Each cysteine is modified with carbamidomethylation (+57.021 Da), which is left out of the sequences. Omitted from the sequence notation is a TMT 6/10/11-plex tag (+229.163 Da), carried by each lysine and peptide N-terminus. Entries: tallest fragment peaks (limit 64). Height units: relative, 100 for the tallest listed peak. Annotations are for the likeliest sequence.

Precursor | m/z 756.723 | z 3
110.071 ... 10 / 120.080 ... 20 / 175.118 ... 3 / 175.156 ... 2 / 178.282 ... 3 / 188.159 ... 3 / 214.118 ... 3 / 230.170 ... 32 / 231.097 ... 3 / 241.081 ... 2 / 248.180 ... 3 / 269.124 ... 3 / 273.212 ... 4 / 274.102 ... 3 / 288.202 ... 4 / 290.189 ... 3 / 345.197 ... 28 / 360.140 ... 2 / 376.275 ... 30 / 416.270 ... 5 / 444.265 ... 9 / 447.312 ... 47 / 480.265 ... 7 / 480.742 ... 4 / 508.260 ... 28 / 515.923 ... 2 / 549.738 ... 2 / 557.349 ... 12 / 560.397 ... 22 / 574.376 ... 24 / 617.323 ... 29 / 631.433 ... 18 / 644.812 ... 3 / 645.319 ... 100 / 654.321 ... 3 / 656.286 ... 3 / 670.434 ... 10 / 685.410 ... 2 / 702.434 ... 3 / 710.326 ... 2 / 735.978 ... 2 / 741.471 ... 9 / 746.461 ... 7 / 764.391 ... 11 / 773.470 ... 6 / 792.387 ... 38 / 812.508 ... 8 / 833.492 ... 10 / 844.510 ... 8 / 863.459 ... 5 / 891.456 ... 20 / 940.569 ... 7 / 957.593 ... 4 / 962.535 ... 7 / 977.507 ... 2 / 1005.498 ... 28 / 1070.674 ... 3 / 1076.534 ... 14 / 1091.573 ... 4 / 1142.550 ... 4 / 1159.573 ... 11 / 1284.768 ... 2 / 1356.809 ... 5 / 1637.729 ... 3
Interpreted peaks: immonium H at 110.071, immonium F at 120.080, internal VN at 214.118, whole tag at 230.170, internal TE at 231.097, internal SDA at 274.102, b(1) at 345.197, internal TEE at 360.140, y(1) at 376.275, y(2) at 447.312, a(2) at 480.265, b(2) at 508.260, y(3) at 560.397, a(3) at 617.323, y(4) at 631.433, b(9)-H2O²⁺ at 644.812, b(3) at 645.319, y(5) at 746.461, a(4) at 764.391, b(4) at 792.387, y(6) at 833.492, a(5) at 863.459, b(5) at 891.456, y(7) at 962.535, a(6) at 977.507, b(6) at 1005.498, b(7) at 1076.534, y(8) at 1091.573, b(8)-H2O at 1159.573, b(12) at 1637.729
Shortlist:
* DYHFVNATEESDALAK: confident, 99%
Modified residues: only the fixed ones | Chemical formula: C95[13C]8H156N22[15N]2O33 | Monoisotopic mass: 2267.1476 Da | Share of listed intensity explained: 76% | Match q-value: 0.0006 | Organism: Mus musculus | Observed mass: 2267.147 Da

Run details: Sample species: Mus musculus. Digest: trypsin. Data acquired on Orbitrap Fusion Lumos.